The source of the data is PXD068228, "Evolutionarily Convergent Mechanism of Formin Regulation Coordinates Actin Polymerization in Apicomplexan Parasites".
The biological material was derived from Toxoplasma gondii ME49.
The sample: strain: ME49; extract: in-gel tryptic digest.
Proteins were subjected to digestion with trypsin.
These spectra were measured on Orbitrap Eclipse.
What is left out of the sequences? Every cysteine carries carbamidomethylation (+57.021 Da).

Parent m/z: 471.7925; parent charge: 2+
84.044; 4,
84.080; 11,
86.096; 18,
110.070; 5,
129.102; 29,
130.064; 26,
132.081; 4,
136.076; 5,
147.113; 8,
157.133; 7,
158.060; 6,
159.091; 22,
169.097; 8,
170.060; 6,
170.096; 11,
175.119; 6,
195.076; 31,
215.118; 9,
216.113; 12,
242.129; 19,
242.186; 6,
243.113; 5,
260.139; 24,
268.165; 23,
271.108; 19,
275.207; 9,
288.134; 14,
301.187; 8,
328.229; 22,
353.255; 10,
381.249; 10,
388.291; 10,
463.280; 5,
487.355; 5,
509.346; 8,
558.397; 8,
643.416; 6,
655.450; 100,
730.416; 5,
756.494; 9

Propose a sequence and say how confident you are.
WTPAVLKK, 99%

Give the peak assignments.
- immonium K-NH3, 84.08
- immonium L/I, 86.10
- y1-H2O, 129.10
- y1, 147.11
- immonium W, 159.09
- int(PA), 169.10
- int(LK), 242.19
- a2, 260.14
- int(PAV), 268.17
- y2, 275.21
- b2, 288.13
- y6²⁺, 328.23
- int(PAVL), 381.25
- y3, 388.29
- precursor-NH3²⁺, 463.28
- int(PAVLK), 509.35
- y5, 558.40
- y6, 655.45
- y7, 756.49